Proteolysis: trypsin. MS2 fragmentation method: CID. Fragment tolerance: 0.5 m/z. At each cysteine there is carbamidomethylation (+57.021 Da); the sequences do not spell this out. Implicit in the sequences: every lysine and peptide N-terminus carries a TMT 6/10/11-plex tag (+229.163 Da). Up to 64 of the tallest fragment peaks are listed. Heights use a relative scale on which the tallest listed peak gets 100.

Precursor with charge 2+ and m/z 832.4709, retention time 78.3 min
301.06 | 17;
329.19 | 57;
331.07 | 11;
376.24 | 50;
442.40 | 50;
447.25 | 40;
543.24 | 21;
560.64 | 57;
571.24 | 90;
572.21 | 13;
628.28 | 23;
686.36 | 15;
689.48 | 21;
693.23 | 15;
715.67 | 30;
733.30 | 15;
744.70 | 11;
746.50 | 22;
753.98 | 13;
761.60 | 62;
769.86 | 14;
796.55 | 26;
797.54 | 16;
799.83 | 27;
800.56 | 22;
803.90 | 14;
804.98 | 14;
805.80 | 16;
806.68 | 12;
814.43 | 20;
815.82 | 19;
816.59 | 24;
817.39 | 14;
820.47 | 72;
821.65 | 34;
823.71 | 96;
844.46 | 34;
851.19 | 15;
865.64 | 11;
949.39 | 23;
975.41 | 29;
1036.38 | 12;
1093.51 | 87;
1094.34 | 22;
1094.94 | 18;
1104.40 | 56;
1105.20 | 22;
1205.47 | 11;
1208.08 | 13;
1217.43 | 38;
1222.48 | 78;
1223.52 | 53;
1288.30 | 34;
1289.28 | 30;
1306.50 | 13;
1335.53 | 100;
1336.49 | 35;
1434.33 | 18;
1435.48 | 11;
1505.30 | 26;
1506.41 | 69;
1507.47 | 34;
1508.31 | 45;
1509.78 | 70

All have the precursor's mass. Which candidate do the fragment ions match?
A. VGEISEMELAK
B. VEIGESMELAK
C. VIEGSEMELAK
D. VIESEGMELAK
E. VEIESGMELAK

C, peptide VIEGSEMELAK.

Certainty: 99%
Explained peaks: 376.24: y1, 447.25: y2, 560.64: y3, 689.48: y4, 820.47: y5, 949.39: y6, 1036.38: y7, 1093.51: y8, 1222.48: y9, 1335.53: y10, 329.19: b1, 442.40: b2, 571.24: b3, 628.28: b4, 844.46: b6, 975.41: b7, 1104.40: b8, 1217.43: b9, 1205.47: y9-17, 301.06: a1, 543.24: a3 or y3-17, 823.71: precursor-18^2, 572.21: b3+i, 821.65: y5+i, 1094.34: y8+i, 1223.52: y9+i, 1336.49: y10+i